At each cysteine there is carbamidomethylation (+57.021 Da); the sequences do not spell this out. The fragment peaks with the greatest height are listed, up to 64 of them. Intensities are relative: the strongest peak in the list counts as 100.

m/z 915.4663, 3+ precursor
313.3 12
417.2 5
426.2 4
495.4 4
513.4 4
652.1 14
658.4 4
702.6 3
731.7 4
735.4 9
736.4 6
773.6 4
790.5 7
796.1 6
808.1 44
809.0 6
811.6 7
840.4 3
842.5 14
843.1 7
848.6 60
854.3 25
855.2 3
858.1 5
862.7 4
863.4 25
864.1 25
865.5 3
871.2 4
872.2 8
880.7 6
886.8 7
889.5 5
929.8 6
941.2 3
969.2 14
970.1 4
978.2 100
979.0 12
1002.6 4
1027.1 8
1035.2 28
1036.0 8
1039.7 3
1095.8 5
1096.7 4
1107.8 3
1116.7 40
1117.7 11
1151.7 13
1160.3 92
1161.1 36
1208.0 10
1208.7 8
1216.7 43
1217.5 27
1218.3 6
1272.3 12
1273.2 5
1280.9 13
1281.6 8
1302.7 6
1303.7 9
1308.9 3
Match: AIQISYNPDQPSKPNNIESATKNSK (prob. 99%)
PTMs: none; Formula: C117H190N34O42; Precursor error: -0.2 ppm; Share of listed intensity explained: 54%; Bond coverage: 12 of 24; Species: Bos taurus; Order not fixed by the main ion series: A1-I2, P11-K13, P14-I17, S19-K25
Matched peaks: 735.4 = y7; 1302.7 = y12; 652.1 = y12²⁺; 808.1 = y15²⁺; 872.2 = y16²⁺; 929.8 = y17²⁺; 978.2 = y18²⁺; 1035.2 = y19²⁺; 1116.7 = y20²⁺; 1160.3 = y21²⁺; 1216.7 = y22²⁺; 1280.9 = y23²⁺; 854.3 = y23³⁺; 313.3 = b3; 426.2 = b4; 513.4 = b5; 790.5 = b7; 1002.6 = b9; 941.2 = b17²⁺; 969.2 = y18-H2O²⁺; 495.4 = b5-H2O

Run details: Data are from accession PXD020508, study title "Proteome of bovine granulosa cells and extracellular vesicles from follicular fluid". The sample originates from Bos taurus. Sample details: material: follicular fluid extracellular vesicles; setting: small antral follicles 3-6 mm; extract: SDS-PAGE 10 bands, in-gel trypsin digest. Protein digestion was performed with trypsin. Spectra from LTQ Orbitrap Velos. Fragment tolerance: 0.5 m/z.